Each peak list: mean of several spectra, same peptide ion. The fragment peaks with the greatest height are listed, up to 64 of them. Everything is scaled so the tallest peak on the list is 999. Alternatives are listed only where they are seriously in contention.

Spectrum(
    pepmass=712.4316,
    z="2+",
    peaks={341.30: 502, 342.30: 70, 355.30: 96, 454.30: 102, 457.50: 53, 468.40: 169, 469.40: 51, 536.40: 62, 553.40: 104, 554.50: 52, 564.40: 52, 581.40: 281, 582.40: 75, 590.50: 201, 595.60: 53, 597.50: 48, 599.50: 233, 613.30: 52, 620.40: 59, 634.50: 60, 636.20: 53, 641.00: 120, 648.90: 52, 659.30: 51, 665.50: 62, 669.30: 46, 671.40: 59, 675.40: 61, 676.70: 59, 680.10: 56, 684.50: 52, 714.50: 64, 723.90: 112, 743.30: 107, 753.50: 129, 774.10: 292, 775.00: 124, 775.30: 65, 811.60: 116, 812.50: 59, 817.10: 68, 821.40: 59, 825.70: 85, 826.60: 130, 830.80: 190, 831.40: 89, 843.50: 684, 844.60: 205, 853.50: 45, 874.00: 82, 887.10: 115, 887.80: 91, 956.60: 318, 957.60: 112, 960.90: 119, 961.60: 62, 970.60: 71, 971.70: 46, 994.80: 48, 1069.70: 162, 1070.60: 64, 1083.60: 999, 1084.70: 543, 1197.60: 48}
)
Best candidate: LLQLLEPYLPPK [99%]
Modifications: none | Intensity explained: 57% | Bonds covered: 6 of 11 | Source protein: 3-deoxy-D-manno-octulosonic acid transferase (waaA, P0AC75) | Order taken from the database: L1-Q3, P7-Y8, P10-K12
Marked peaks:
mz,ion
341.30,y3
355.30,b3
454.30,y4
468.40,b4
469.40,b4 13C
553.40,a5
564.40,b5-NH3
581.40,b5
582.40,b5 13C
590.50,y10-H2O 2+
714.50,y6
843.50,y7
844.60,y7 13C
956.60,y8
957.60,y8 13C
970.60,b8
971.70,b8 13C
1069.70,y9
1070.60,y9 13C
1083.60,b9
1084.70,b9 13C

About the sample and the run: Taxon: Escherichia coli. Fragmented using CID. Expect fragment mass errors of up to 0.5 m/z.